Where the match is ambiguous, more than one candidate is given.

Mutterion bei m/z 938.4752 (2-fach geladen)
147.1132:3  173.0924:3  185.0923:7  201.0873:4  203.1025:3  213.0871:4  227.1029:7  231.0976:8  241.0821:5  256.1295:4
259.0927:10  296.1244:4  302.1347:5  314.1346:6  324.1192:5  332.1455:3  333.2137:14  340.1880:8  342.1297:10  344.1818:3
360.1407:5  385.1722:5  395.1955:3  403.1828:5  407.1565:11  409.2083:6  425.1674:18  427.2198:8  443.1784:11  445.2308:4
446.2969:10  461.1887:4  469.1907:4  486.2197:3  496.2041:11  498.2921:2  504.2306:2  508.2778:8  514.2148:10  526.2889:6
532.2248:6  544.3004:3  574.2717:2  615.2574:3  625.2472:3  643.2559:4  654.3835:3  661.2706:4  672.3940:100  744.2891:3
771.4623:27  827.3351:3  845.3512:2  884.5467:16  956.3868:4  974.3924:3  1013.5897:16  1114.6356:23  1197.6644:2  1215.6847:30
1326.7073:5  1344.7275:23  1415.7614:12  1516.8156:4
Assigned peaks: y1 at 147.1132, y3 at 333.2137, y4 at 446.2969, y6 at 672.3940, y7 at 771.4623, y8 at 884.5467, y9 at 1013.5897, y10 at 1114.6356, y11 at 1215.6847, y12 at 1344.7275, y13 at 1415.7614, y14 at 1516.8156, b2 at 259.0927, b3 at 360.1407, b4 at 461.1887, b5 at 532.2248, b6 at 661.2706, y6-H2O at 654.3835, y9-H2O(2+) at 498.2921, y11-H2O at 1197.6644, y12-H2O at 1326.7073, b2-H2O at 241.0821, b3-H2O at 342.1297, b4-H2O at 443.1784, b5-H2O at 514.2148, b6-H2O at 643.2559, b8-H2O at 845.3512, b9-H2O at 974.3924, a2 at 231.0976, a3 at 332.1455, a5 at 504.2306, int(TA) at 173.0924, int(TT-H2O) at 185.0923, int(AE) at 201.0873, int(TT) at 203.1025, int(PE) at 227.1029, int(TAE) at 302.1347, int(PEI) at 340.1880, int(TEI) at 344.1818, int(ETTA) at 403.1828, int(PEIS) at 427.2198, int(TTEI) at 445.2308, int(PEISV) at 526.2889
Leading candidate: EETTAETTEIVPEISVK
Chance of being right: 0.99
Mods: none
Molecular formula: C80H134N18O33
Calculated monoisotopic mass: 1874.9361 Da
Taxon: Trichoplusia ni
Neutral mass: 1874.936 Da
Residues the ladder does not order: P12-E13, S15-V16

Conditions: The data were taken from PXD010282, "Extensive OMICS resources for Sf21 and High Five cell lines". Species listed for the study: Spodoptera frugiperda and Trichoplusia ni. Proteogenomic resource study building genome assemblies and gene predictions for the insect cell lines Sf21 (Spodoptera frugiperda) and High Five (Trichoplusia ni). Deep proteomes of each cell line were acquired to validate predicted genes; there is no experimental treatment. Conditions of this sample: strain: High Five; material: cells; extract: tryptic peptides, high pH reversed-phase prefractionated; method: MaxQuant Andromeda peak list, HCD FTMS. Digest: trypsin. Charge deconvolution was applied to those fragments whose charge was readable.